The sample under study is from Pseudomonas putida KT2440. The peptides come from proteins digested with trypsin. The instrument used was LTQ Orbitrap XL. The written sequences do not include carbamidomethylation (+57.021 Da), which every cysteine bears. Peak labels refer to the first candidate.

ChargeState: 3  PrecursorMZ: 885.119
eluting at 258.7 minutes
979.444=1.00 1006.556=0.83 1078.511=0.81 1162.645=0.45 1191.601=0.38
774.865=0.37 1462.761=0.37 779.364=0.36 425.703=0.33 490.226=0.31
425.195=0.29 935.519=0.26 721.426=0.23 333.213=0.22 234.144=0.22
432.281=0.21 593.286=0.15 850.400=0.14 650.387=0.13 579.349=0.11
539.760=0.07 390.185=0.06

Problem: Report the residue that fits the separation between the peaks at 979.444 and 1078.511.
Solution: Between the peaks lies a gap of 99.067, matching valine (V), for which the residue mass is 99.068.

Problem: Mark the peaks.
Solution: b9+ (979.44) | y10+ (1006.56) | b10+ (1078.51) | y12+ (1162.65) | b11+ (1191.60) | b15++ (774.87) | y15+ (1462.76) | b7+ (779.36) | b8++ (425.70) | b9++ (490.23) | b4+ (425.20) | y9+ (935.52) | y7+ (721.43) | y3+ (333.21) | y2+ (234.14) | y4+ (432.28) | b6+ (593.29) | b8+ (850.40) | y6+ (650.39) | y5+ (579.35) | b10++ (539.76) | b7++ (390.19)

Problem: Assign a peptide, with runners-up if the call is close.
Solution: HGVMPAWAEVIGDQGVADVAAFVVSK - very high, 99%

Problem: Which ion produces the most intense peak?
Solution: m/z 979.444 represents b9+, namely the first 9 residues (HGVMPAWAE), charge 1+.

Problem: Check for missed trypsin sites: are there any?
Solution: There are none.